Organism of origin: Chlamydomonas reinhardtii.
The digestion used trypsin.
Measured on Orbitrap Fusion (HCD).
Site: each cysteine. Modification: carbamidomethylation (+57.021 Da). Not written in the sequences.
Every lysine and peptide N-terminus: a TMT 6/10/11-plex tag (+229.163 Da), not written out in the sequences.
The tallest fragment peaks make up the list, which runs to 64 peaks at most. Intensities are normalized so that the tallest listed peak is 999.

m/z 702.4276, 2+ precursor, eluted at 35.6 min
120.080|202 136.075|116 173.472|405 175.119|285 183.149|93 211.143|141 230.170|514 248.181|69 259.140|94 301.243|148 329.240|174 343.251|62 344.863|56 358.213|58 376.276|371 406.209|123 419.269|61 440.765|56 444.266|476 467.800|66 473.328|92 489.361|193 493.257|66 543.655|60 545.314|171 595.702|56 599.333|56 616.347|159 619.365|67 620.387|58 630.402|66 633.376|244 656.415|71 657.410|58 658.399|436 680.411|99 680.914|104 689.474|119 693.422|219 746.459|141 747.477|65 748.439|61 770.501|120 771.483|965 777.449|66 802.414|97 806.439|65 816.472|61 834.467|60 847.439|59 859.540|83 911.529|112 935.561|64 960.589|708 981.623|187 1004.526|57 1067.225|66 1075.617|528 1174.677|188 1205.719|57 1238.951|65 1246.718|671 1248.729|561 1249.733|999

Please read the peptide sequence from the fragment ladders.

For the precursor at m/z 702.4276 in charge state 2+, the neutral mass is 1402.841 Da.

Reading from the C-terminal end, the y series starts at water plus a proton (19.018):
y1 175.119: +156.101 = R
y? 633.376: +458.257 = residues left unassigned
y? 746.459: +113.083 = L/I
y? 859.540: +113.081 = L/I
y? 960.589: +101.049 = T
y? 1075.617: +115.028 = D
End of the y ladder to MH+: 328.23 = V with the terminal +229.16

With a proton (1.007) as the starting point, the b ladder from the N-terminus reads:
b1 329.240: +328.233 = V with the terminal +229.16
b2 444.266: +115.026 = D
b3 545.314: +101.048 = T
b4 658.399: +113.085 = L/I
b5 771.483: +113.084 = L/I
b7 981.623: +210.140 = a gap (could be L/I + P, in either order)
End of the b ladder to MH+ - H2O: 404.21 = residues left unassigned

Across the two ladders, b 981.623 to the complement of y 175.119: 248.11 = a gap (could be F + T, in either order)

Partial sequence: VDTLL[210.140][248.11]R. L stands for leucine or isoleucine, which have the same mass.

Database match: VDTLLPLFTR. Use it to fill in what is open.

Gap 210.140 -> PL (210.137)
Gap 248.11 -> FT (248.116)
Total: 1402.839 Da calculated, 1402.841 Da from the precursor.

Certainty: confident
Peaks accounted for: 120.08 = imm. F; 175.12 = y1; 183.15 = internal-LP-CO; 211.14 = internal-LP; 230.17 = tag ion; 259.14 = y2-NH3; 301.24 = a1; 329.24 = b1; 358.21 = internal-PLF; 406.21 = y3-NH3; 444.27 = b2; 545.31 = b3; 616.35 = y5-NH3; 630.40 = a4; 633.38 = y5; 658.40 = b4; 693.42 = parent-H2O(2+); 746.46 = y6; 771.48 = b5; 859.54 = y7; 960.59 = y8; 981.62 = b7; 1075.62 = y9